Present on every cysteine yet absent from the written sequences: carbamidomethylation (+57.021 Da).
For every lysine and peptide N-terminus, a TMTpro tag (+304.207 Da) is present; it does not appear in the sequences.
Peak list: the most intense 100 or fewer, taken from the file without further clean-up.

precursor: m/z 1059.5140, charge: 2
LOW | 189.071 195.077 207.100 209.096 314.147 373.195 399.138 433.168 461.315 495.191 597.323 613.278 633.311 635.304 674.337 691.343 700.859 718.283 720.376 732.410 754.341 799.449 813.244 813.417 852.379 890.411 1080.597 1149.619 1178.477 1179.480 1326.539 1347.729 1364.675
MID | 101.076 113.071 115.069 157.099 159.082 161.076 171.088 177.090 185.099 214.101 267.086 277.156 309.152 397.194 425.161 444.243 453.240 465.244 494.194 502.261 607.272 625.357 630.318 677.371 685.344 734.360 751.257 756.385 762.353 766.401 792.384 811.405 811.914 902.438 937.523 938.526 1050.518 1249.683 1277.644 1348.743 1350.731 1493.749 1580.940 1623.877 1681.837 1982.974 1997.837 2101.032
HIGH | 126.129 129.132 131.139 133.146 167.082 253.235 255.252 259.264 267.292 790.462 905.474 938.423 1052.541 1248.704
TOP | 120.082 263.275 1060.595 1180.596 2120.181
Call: CPETLFQPSFIGMESA - very strong, 99%
Modifications: only the fixed ones; Formula: C88[13C]7H145N19[15N]2O29S2; Mass error: +0.0 ppm; Backbone bonds with an ion: 12 of 15; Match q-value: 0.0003; Termini: one end was not made by the enzyme
Interpreted peaks: {"120.082": "immonium F", "1180.596": "b7+", "1052.541": "b6+", "938.423": "y9+", "133.146": "reporter", "126.129": "reporter", "131.139": "reporter", "129.132": "reporter", "905.474": "b5+", "1493.749": "b10-H2O+", "792.384": "b4+", "607.272": "y6+", "465.244": "b1+", "1277.644": "b8+", "177.090": "y2+", "494.194": "y5+", "1050.518": "p-H2O++", "502.261": "internal PSFIG", "1681.837": "b12+", "691.343": "b3+", "754.341": "y7+", "1364.675": "b9+"}

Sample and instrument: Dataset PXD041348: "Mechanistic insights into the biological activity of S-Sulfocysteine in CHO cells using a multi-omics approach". The sample was taken from Cricetulus griseus. Experimental condition: run type: fraction series; strain: CHO-K1 GS; material: cells; extract: tryptic peptides, high pH reversed-phase fraction; fraction: fraction 3. Proteolytic enzyme: trypsin. Measurements were performed with timsTOF Pro as the instrument.